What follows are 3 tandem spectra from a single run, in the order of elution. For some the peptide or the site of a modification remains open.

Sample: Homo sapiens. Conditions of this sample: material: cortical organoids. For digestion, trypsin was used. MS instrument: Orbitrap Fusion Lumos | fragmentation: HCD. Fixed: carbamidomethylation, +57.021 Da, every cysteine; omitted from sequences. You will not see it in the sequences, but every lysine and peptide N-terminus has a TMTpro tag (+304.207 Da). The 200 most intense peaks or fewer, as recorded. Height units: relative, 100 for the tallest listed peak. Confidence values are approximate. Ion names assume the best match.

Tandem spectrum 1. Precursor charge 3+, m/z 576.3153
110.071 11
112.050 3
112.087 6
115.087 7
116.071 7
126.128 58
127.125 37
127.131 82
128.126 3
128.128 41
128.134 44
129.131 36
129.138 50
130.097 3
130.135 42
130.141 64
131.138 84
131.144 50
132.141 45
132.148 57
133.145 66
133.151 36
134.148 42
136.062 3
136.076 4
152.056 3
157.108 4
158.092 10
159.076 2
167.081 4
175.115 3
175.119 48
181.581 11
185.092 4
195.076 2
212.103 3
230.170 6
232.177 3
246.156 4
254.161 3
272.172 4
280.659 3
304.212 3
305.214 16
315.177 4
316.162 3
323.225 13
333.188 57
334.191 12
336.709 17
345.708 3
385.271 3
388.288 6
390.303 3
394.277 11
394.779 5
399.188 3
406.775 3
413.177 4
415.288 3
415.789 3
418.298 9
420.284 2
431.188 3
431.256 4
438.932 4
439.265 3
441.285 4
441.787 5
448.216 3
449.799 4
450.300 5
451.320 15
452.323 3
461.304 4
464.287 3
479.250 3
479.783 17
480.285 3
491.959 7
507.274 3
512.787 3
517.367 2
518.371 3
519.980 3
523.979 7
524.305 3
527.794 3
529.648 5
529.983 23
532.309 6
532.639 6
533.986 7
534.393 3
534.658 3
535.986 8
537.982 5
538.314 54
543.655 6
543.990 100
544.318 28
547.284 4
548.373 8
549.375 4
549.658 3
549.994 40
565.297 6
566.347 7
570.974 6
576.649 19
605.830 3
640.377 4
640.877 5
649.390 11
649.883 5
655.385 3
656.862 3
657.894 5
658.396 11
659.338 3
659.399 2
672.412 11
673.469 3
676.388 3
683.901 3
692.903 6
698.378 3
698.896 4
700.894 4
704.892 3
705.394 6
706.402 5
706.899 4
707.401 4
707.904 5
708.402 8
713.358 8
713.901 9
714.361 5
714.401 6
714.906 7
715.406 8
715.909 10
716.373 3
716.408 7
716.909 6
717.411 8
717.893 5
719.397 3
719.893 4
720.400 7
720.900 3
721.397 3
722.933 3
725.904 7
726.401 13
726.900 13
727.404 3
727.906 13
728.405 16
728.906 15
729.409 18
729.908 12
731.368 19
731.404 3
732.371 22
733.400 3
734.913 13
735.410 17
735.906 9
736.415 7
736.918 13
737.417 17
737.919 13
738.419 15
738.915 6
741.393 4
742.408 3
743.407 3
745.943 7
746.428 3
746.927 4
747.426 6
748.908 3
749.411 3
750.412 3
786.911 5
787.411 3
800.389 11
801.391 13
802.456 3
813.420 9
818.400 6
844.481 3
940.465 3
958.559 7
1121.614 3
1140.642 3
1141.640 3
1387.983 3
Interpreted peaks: 175.119 [y1] | 246.156 [y2] | 333.188 [y3] | 448.216 [y4] | 547.284 [y5] | 731.368 [y7] | 418.298 [b1] | 517.367 [b2] | 673.469 [b3] | 415.288 [b4^2] | 741.393 [b10^2] | 157.108 [y1-H2O] | 158.092 [y1-NH3] | 315.177 [y3-H2O] | 316.162 [y3-NH3] | 431.188 [y4-NH3] | 713.358 [y7-H2O] | 800.389 [y8-H3PO4] | 406.775 [b4-NH3^2] | 449.799 [b5-H3PO4^2] | 390.303 [a1] | 543.655 [precursor-H3PO4^3] | 399.188 [int(PSVD)] | 112.087 [Imm-R-NH3] | 305.214 [cleaved tag] | 126.128 [reporter ion] | 127.125 [reporter ion] | 127.131 [reporter ion] | 128.126 [reporter ion] | 128.128 [reporter ion] | 128.134 [reporter ion] | 129.131 [reporter ion] | 129.138 [reporter ion] | 130.135 [reporter ion] | 130.141 [reporter ion] | 131.138 [reporter ion] | 131.144 [reporter ion] | 132.141 [reporter ion] | 132.148 [reporter ion] | 133.145 [reporter ion] | 133.151 [reporter ion] | 134.148 [reporter ion] | 334.191 [y3+i] | 415.789 [b4^2+i] | 714.361 [y7-H2O+i]
Proposed peptide: LVRRS(+79.97)PSVDSAR
Confidence in the match: 0.99
Formula: C63[13C]7H125N22[15N]2O24P
Precursor mass error: +1.7 ppm
Protein: Splicing regulator ARVCF (ARVCF, O00192)

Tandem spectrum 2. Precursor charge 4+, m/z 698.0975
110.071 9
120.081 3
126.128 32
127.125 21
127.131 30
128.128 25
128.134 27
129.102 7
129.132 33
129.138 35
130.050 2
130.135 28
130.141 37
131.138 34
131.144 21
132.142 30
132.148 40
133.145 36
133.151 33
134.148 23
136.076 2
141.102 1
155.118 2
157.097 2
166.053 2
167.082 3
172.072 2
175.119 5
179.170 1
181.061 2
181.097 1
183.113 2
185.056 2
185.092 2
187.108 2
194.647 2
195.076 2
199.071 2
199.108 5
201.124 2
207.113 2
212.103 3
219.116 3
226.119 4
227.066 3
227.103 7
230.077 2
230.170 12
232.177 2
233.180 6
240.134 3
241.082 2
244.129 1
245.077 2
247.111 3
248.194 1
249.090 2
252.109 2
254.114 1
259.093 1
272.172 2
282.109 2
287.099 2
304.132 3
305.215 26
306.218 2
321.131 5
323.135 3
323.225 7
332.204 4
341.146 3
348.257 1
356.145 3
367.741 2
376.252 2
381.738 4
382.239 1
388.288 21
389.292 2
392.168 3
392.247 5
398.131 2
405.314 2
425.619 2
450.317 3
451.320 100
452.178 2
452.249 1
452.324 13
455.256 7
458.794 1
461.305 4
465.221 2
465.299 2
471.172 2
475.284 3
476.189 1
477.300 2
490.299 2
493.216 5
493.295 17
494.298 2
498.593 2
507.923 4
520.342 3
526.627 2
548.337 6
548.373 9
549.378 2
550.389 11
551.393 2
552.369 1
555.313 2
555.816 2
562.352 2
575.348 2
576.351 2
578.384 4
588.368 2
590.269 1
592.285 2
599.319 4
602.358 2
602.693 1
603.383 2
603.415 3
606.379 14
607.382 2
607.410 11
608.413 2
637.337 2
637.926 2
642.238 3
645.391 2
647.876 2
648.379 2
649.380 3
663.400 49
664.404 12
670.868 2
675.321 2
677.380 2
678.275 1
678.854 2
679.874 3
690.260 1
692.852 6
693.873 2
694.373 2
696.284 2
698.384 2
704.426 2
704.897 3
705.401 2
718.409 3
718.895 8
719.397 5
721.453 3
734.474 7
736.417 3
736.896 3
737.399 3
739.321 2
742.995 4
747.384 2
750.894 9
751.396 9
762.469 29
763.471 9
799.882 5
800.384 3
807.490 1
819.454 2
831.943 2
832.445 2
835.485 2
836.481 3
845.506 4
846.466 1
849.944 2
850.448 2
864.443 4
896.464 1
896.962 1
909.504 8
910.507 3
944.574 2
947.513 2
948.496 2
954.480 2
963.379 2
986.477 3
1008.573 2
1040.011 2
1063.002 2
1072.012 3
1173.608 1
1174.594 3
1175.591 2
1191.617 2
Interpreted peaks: 451.320 [y1] | 550.389 [y2] | 607.410 [y3] | 721.453 [y4] | 836.481 [y5] | 1191.617 [y8] | 392.247 [b1] | 493.295 [b2] | 606.379 [b3] | 663.400 [b4] | 762.469 [b5] | 909.504 [b6] | 1008.573 [b7] | 799.882 [b12^2] | 704.426 [y4-NH3] | 819.454 [y5-NH3] | 947.513 [y6-H2O] | 948.496 [y6-NH3] | 1173.608 [y8-H2O] | 1174.594 [y8-NH3] | 475.284 [b2-H2O] | 588.368 [b3-H2O] | 645.391 [b4-H2O] | 845.506 [b6-CH4SO] | 944.574 [b7-CH4SO] | 693.873 [b11-H3PO4^2] | 750.894 [b12-H3PO4^2] | 465.299 [a2] | 578.384 [a3] | 734.474 [a5] | 129.102 [int(GV-CO)] | 157.097 [int(GV)] | 172.072 [int(NG)] | 183.113 [int(VT-H2O)] | 199.108 [int(PE-CO)] | 201.124 [int(VT)] | 212.103 [int(NP)] | 219.116 [int(VM(+15.99)-CO)] | 227.066 [int(ED-H2O)] | 227.103 [int(PE)] | 230.077 [int(DN)] | 241.082 [int(EE-H2O)] | 245.077 [int(ED)] | 247.111 [int(VM(+15.99))] | 252.109 [int(HN)] | 259.093 [int(EE)] | 287.099 [int(DNG)] | 304.132 [int(GVM(+15.99))] | 323.135 [int(NPE-H2O)] | 341.146 [int(NPE)] | 356.145 [int(PEE)] | 471.172 [int(PEED)] | 642.238 [int(PEEDNG)] | 110.071 [Imm-H] | 305.215 [cleaved tag] | 126.128 [reporter ion] | 127.125 [reporter ion] | 127.131 [reporter ion] | 128.128 [reporter ion] | 128.134 [reporter ion] | 129.132 [reporter ion] | 129.138 [reporter ion] | 130.135 [reporter ion] | 130.141 [reporter ion] | 131.138 [reporter ion] | 131.144 [reporter ion] | 132.142 [reporter ion] | 132.148 [reporter ion] | 133.145 [reporter ion] | 133.151 [reporter ion] | 134.148 [reporter ion] | 306.218 [cleaved tag+i] | 452.324 [y1+i] | 494.298 [b2+i] | 551.393 [y2+i] | 607.382 [b3+i] | 608.413 [y3+i] | 664.404 [b4+i] | 694.373 [b11-H3PO4^2+i] | 751.396 [b12-H3PO4^2+i] | 763.471 [b5+i] | 800.384 [b12^2+i] | 910.507 [b6+i] | 1175.591 [y8-NH3+i]
Proposed peptide: STIGVM(+15.99)VTAS(+79.97)HNPEEDNGVK
Confidence in the match: 0.65
Close rivals: STIGVM(+15.99)VT(+79.97)ASHNPEEDNGVK [0.35]
Protein: Phosphoacetylglucosamine mutase (PGM3, O95394)

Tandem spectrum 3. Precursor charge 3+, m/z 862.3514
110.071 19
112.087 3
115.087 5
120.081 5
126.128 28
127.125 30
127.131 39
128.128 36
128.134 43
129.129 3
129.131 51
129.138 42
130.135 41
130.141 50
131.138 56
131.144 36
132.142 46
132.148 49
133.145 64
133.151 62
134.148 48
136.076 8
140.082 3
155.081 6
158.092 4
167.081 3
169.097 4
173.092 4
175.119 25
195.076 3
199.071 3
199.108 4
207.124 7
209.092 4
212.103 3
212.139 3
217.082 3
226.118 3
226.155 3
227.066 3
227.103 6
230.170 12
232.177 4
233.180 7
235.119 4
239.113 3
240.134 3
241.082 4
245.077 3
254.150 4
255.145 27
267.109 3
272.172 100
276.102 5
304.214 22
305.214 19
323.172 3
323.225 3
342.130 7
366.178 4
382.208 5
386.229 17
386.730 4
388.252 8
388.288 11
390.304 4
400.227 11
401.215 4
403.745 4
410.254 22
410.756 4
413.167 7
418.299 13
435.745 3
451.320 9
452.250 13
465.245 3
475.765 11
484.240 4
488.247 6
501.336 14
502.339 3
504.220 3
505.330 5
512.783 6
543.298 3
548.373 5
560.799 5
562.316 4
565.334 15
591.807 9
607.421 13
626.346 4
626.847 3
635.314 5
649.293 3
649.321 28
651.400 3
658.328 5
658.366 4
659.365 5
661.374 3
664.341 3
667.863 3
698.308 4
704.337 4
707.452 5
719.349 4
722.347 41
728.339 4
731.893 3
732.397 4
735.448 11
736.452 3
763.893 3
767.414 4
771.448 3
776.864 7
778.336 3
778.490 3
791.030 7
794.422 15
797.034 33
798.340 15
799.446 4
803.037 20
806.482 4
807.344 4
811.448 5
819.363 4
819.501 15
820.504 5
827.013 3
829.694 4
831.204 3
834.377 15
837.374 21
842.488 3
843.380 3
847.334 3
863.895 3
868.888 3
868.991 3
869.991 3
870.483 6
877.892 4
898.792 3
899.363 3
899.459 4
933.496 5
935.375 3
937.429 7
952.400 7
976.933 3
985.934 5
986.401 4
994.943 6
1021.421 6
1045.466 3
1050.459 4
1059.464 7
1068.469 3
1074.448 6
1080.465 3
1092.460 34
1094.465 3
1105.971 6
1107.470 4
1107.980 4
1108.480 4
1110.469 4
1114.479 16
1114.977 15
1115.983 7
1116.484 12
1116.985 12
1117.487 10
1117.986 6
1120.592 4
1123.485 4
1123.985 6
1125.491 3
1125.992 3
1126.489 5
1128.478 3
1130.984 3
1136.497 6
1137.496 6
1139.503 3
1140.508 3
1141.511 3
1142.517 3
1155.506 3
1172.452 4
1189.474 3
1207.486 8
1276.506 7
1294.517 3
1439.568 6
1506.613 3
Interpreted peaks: 175.119 [y1] | 272.172 [y2] | 401.215 [y3] | 488.247 [y4] | 635.314 [y5] | 722.347 [y6] | 837.374 [y7] | 952.400 [y8] | 418.299 [b1] | 505.330 [b2] | 794.422 [b5] | 475.765 [b6^2] | 698.308 [b9^2] | 158.092 [y1-NH3] | 255.145 [y2-NH3] | 704.337 [y6-H2O] | 819.363 [y7-H2O] | 935.375 [y8-NH3] | 1021.421 [y9-H3PO4] | 1092.460 [y10-H3PO4] | 1207.486 [y11-H3PO4] | 847.334 [y14-H3PO4^2] | 933.496 [b6-NH3] | 591.807 [b8-H3PO4^2] | 649.321 [b9-H3PO4^2] | 390.304 [a1] | 829.694 [precursor-H3PO4^3] | 199.071 [int(SE-H2O)] | 199.108 [int(EP-CO)] | 209.092 [int(EP-H2O)] | 217.082 [int(SE)] | 227.103 [int(EP)] | 112.087 [Imm-R-NH3] | 120.081 [Imm-F] | 136.076 [Imm-Y] | 305.214 [cleaved tag] | 126.128 [reporter ion] | 127.125 [reporter ion] | 127.131 [reporter ion] | 128.128 [reporter ion] | 128.134 [reporter ion] | 129.129 [reporter ion] | 129.131 [reporter ion] | 129.138 [reporter ion] | 130.135 [reporter ion] | 130.141 [reporter ion] | 131.138 [reporter ion] | 131.144 [reporter ion] | 132.142 [reporter ion] | 132.148 [reporter ion] | 133.145 [reporter ion] | 133.151 [reporter ion] | 134.148 [reporter ion]
Proposed peptide: LSSSDRYS(+79.97)DAS(+79.97)DDSFSEPR
Confidence in the match: 0.98
Formula: C94[13C]7H156N26[15N]2O47P2
Precursor mass error: -0.2 ppm
Protein: CTP synthase 2 (CTPS2, Q9NRF8)